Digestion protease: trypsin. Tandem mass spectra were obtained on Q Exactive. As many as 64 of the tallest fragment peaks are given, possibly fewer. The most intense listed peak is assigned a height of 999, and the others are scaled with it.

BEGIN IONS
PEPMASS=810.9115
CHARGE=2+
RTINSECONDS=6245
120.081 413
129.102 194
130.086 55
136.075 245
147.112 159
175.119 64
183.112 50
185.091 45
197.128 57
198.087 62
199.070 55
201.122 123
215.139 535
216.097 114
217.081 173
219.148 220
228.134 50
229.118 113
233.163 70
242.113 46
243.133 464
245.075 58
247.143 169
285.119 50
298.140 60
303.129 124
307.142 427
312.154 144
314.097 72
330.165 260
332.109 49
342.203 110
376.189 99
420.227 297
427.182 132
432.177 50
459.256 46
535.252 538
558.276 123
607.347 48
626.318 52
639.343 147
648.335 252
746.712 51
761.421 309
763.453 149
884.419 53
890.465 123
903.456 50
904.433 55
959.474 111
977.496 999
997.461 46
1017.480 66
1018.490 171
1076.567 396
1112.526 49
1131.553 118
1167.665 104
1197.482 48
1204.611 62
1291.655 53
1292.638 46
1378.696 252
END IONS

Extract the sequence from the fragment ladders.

The 2+ precursor at m/z 810.9115 corresponds to a neutral mass of 1619.808 Da.

y ladder as read from the C-terminus, with water plus a proton (19.018) as the base:
y1 147.112: +128.094 = K
y2 307.142: +160.030 = C(+57.02)
y3 420.227: +113.085 = L/I
y4 535.252: +115.025 = D
y5 648.335: +113.083 = L/I
y6 761.421: +113.086 = L/I
y7 890.465: +129.044 = E
y8 977.496: +87.031 = S
y9 1076.567: +99.071 = V
y10 1204.611: +128.044 = Q
y11 1291.655: +87.044 = S
y12 1378.696: +87.041 = S
Remaining mass between the last y ion and MH+: 242.12 = a gap consistent with E + L/I, or K + N, or N + Q

Take a proton (1.007) as the start and read the b series from the N-terminus:
b2 243.133: +242.126 = a gap consistent with E + L/I, or K + N
b3 330.165: +87.032 = S

That gives <gap 242.126>SSQVSELLDLC[Carbamidomethyl]K; these steps do not settle the rest. L stands for leucine or isoleucine, which have the same mass.

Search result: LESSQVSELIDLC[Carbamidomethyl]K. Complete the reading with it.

The gap of 242.126 is LE, calculated 242.127.
Whole peptide: calculated 1619.808 Da, measured 1619.808.

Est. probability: 99%
Fragment ions: 147.112 y(1) | 307.142 y(2) | 420.227 y(3) | 535.252 y(4) | 648.335 y(5) | 761.421 y(6) | 890.465 y(7) | 977.496 y(8) | 1076.567 y(9) | 1204.611 y(10) | 1291.655 y(11) | 1378.696 y(12) | 243.133 b(2) | 330.165 b(3) | 129.102 y(1)-18 | 130.086 y(1)-17 | 959.474 y(8)-18 | 312.154 b(3)-18 | 626.318 b(6)-18 | 215.139 a(2) | 198.087 int(SQ-18) | 199.070 int(ES-18) | 201.122 int(ID-28) | 216.097 int(SQ) | 217.081 int(ES) | 228.134 int(QV) | 229.118 int(ID) | 285.119 int(SSQ-18) | 303.129 int(SSQ) | 342.203 int(LID)